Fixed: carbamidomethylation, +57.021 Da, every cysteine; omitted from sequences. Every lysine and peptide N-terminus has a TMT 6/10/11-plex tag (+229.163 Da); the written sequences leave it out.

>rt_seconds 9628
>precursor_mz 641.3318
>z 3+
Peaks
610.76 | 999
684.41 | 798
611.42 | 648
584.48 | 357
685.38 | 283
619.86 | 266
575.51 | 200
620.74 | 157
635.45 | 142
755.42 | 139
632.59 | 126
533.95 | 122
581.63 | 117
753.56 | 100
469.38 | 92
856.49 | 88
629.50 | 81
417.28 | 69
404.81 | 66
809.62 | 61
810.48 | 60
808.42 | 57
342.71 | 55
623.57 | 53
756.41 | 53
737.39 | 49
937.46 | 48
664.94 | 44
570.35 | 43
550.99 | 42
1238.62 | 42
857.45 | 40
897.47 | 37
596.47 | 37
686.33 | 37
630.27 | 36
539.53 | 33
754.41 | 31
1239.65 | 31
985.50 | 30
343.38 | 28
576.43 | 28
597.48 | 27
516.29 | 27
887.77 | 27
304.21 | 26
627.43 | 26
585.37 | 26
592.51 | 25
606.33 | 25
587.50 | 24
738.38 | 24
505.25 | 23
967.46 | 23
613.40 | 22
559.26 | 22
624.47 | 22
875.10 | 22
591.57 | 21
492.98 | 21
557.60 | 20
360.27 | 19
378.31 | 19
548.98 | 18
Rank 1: FAGTMAEETAPAVLER (0.99)
Formula: C81[13C]4H137N20[15N]O27S | Calculated monoisotopic mass: 1920.9818 Da | Matched intensity: 66% | Backbone bonds with an ion: 11 of 15 | Source protein: Regucalcin (Rgn, Q03336) | Species: Rattus norvegicus | Measured neutral mass: 1920.974 Da | Specificity: one end was not made by the enzyme | Order taken from the database: F1-G3, M5-A6, E15-R16
What each peak is: 610.76 [b10-H2O++], 684.41 [y6], 584.48 [b9++], 685.38 [y6 isotope], 619.86 [b10++], 575.51 [b9-H2O++], 635.45 [precursor-H2O+++], 755.42 [y7], 533.95 [b8++], 753.56 [b13++], 469.38 [b7++], 856.49 [y8], 417.28 [y3], 808.42 [b6], 342.71 [y6++], 756.41 [y7 isotope], 937.46 [b7], 570.35 [y5-NH3], 1238.62 [b10], 857.45 [y8 isotope], 1239.65 [b10 isotope], 985.50 [y9], 516.29 [y4], 304.21 [y2], 606.33 [b4], 587.50 [y5], 505.25 [b3]

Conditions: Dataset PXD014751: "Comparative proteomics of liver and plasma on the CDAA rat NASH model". Species sampled: Rattus norvegicus. Conditions of this sample: strain: Han Wistar (RjHan:WI); time: 12 weeks on diet; diet: CDAA and CSAA animals mixed in one TMT plex. Enzyme used for proteolysis: trypsin. The mass spectrometer used was Orbitrap Fusion Lumos, with CID as the fragmentation method. Low-resolution MS/MS; allow 0.5 m/z on fragment masses.